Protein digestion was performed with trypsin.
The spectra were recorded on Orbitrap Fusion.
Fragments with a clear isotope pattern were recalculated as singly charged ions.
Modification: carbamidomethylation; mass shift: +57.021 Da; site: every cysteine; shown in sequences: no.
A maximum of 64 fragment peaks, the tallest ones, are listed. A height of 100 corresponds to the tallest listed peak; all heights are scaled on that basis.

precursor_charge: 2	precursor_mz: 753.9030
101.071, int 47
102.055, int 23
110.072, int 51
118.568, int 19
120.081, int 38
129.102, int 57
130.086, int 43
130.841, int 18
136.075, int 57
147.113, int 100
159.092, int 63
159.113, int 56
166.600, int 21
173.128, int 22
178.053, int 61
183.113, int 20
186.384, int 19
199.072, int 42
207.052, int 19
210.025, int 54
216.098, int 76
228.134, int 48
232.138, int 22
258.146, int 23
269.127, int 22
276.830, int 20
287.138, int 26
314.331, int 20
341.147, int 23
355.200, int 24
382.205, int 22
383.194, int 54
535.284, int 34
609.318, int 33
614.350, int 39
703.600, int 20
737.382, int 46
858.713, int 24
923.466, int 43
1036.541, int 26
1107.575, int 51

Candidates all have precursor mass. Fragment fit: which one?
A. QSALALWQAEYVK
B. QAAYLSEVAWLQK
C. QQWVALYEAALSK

A, i.e. QSALALWQAEYVK.

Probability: 99%
Peak assignments:
ion	m/z
a1	101.071
immonium E	102.055
y1-H2O	129.102
y1-NH3	130.086
immonium Y	136.075
y1	147.113
immonium W	159.092
b2-NH3	199.072
b2	216.098
b3-H2O	269.127
b3	287.138
b4-H2O	382.205
b4-NH3	383.194
y5	609.318
y6	737.382
y7	923.466
y8	1036.541
y9	1107.575